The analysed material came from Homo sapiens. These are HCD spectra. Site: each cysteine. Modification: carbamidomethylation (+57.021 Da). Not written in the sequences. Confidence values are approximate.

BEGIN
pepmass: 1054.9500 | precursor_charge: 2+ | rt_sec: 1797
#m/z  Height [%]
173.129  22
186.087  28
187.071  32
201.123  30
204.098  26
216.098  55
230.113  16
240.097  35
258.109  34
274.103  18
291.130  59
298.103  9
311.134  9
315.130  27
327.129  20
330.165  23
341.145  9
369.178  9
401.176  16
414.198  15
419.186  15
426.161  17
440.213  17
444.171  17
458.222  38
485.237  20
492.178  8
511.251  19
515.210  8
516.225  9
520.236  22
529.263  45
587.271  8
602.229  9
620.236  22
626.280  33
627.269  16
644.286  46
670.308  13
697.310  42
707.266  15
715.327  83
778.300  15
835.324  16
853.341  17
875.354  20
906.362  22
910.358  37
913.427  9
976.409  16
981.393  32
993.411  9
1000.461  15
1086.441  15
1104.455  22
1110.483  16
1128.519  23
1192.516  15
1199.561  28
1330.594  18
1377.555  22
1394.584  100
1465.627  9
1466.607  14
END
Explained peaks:
- 173.129: a2
- 186.087: y2-H2O
- 187.071: y2-NH3
- 201.123: b2
- 204.098: y2
- 216.098: int SQ
- 230.113: int TQ
- 240.097: int EQ-H2O
- 258.109: int EQ
- 274.103: y3-NH3
- 291.130: y3
- 315.130: int QAD
- 330.165: b3
- 401.176: y4-H2O
- 414.198: int PTSQ
- 419.186: y4
- 440.213: b4-H2O
- 444.171: int EQAD
- 458.222: b4
- 485.237: int PTSQA
- 511.251: b5-H2O
- 520.236: y5
- 529.263: b5
- 626.280: b6-H2O
- 627.269: b6-NH3
- 644.286: b6
- 697.310: b7-H2O
- 715.327: b7
- 778.300: y7-H2O
- 835.324: y8-H2O
- 853.341: y8
- 910.358: y9
- 913.427: b9
- 981.393: y10
- 1000.461: b10
- 1128.519: b11
- 1199.561: b12
- 1330.594: y14-CH4SO
- 1377.555: y14-NH3
- 1394.584: y14
- 1465.627: y15
Putative peptide: SLEQADAPTSQAGGM[Oxidation]ETQSQG - very high, 99%
Share of listed intensity explained: 79%
Backbone bonds with an ion: 15 of 20
From protein: Syncoilin (SYNC, Q9H7C4)
Precursor neutral mass: 2107.885 Da
Order taken from the database: S1-L2, P8-T9, G14-E16, Q20-G21